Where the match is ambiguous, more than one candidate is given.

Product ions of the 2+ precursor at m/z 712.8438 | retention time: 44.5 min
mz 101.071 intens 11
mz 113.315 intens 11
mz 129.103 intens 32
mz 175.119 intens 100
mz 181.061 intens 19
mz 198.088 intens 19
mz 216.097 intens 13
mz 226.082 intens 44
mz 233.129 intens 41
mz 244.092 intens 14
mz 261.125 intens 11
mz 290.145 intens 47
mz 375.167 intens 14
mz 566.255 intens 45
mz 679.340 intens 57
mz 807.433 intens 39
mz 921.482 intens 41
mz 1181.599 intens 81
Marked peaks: {"y1 +R": 175.119, "y2 +D": 290.145, "y4 +FE": 566.255, "y5 +L": 679.340, "y6 +K": 807.433, "y7 +N": 921.482, "y9 +PY": 1181.599, "b2 +QD": 244.092, "b2-H2O": 226.082, "a1": 101.071, "a2": 216.097, "int. PY-CO": 233.129, "int. PY": 261.125, "int. PYN": 375.167}
What it could be:
* QDPYNKLFEDR | 99%
Formula: C63H93N17O21 | Theoretical neutral mass: 1423.6732 Da | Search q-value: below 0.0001

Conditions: In terms of species, the sample is from Microbacterium sp. The proteins underwent trypsin digestion. The mass spectrometer was Q Exactive HF.